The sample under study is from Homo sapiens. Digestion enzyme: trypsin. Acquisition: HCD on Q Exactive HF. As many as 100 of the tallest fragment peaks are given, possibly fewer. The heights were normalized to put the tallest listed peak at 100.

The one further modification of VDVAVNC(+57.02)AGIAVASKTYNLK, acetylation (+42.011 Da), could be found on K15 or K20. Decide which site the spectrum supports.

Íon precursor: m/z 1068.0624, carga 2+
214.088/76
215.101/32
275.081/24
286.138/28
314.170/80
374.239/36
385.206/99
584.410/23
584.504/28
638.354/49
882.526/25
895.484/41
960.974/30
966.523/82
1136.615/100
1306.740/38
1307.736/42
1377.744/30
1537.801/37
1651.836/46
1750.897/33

K15 is the site: VDVAVNC(+57.02)AGIAVASK(+42.01)TYNLK. Looking at y(3) at 374.239 and y(5) at 638.354, the match is with K15, not with K20.

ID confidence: firm, 99%
Explained peaks: 215.101: b(2), 275.081: NC(+57.02) internal, 286.138: DVA internal, 314.170: b(3), 374.239: y(3), 385.206: b(4), 638.354: y(5), 895.484: y(7), 966.523: y(8), 1136.615: y(10), 1306.740: y(12), 1307.736: y(12) 13C, 1537.801: y(14), 1651.836: y(15), 1750.897: y(16)